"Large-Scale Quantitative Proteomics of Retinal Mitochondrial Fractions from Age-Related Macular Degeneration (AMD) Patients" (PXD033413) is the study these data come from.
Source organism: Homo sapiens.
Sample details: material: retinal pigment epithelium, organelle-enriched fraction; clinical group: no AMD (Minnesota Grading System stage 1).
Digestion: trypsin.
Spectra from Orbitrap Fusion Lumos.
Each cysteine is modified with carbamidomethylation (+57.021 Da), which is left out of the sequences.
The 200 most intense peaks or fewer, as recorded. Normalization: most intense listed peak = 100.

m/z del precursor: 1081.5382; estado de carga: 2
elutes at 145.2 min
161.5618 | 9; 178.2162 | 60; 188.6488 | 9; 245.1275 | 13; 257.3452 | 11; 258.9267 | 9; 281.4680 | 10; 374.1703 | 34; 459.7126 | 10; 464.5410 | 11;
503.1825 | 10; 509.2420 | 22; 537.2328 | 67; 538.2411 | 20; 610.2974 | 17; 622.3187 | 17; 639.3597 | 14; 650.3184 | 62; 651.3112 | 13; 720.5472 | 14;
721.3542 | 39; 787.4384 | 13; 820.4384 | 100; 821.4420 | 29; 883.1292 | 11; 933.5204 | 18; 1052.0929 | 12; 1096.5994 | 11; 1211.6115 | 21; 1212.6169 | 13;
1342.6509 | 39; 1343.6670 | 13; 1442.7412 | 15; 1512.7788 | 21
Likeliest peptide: (-17.03)-QYVYIAVMDYLPISSTSTK [0.99]
PTMs: cyclisation to pyroglutamate on the N-terminus | Chemical formula: C100H152N20O31S | Calculated monoisotopic mass: 2161.0653 Da | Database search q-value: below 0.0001 | Source protein: Inactive phospholipase D5 (PLD5, Q8N7P1) | Organism: Homo sapiens
Interpreted peaks:
* 610.2974 = y6
* 933.5204 = y9
* 1096.5994 = y10
* 1211.6115 = y11
* 1512.7788 = y14
* 374.1703 = b3
* 537.2328 = b4
* 650.3184 = b5
* 721.3542 = b6
* 820.4384 = b7
* 1342.6509 = b11
* 509.2420 = a4
* 622.3187 = a5
* 538.2411 = b4 M+1
* 821.4420 = b7 M+1
* 1212.6169 = y11 M+1